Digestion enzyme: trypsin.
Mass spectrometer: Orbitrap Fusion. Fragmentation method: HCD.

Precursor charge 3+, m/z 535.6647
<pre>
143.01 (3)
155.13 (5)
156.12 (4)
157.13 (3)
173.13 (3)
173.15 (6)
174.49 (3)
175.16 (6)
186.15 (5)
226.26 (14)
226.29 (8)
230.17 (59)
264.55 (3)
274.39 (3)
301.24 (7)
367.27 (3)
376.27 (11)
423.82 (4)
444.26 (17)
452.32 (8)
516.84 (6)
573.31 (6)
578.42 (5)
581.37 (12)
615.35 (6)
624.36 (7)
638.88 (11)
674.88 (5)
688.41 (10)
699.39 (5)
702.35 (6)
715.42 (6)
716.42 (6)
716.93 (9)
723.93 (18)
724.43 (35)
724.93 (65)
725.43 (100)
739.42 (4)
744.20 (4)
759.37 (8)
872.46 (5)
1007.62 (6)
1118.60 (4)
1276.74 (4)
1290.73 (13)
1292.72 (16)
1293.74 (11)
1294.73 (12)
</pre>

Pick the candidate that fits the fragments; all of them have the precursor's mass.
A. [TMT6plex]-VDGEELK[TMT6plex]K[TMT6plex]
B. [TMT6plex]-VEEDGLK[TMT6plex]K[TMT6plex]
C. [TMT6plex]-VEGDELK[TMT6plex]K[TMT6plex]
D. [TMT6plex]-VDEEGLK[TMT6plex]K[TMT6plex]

Result: D, [TMT6plex]-VDEEGLK[TMT6plex]K[TMT6plex]. Count the b and y ions that match: 10 for A, 10 for B, 8 for C and 14 for D.

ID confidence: confident
Interpreted peaks: [(230.17, "tag ion"), (444.26, "b2+"), (581.37, "y6++"), (638.88, "y7++"), (376.27, "y1+"), (452.32, "y4++"), (759.37, "b5+"), (301.24, "a1+"), (615.35, "b7++"), (573.31, "b3+"), (702.35, "b4+"), (516.84, "y5++"), (872.46, "b6+"), (1276.74, "y7+"), (423.82, "y3++"), (367.27, "y2++")]